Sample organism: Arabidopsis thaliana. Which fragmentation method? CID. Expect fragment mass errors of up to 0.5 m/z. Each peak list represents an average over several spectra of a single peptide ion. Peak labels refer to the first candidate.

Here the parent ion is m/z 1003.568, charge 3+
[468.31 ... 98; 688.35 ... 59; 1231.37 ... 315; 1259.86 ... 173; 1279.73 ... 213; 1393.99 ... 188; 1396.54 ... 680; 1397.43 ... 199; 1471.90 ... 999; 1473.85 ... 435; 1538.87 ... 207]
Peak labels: 1259.86 y21++ or b9, 1279.73 b21++, 1471.90 b11
Best match: (+304.21)-WAM(+15.99)LAVPGILVPEALGYGNWVK(+304.21)
Estimated confidence: 40%
Other contenders: (+304.21)-W(+15.99)AMLAVPGILVPEALGYGNWVK(+304.21) (confidence 20%)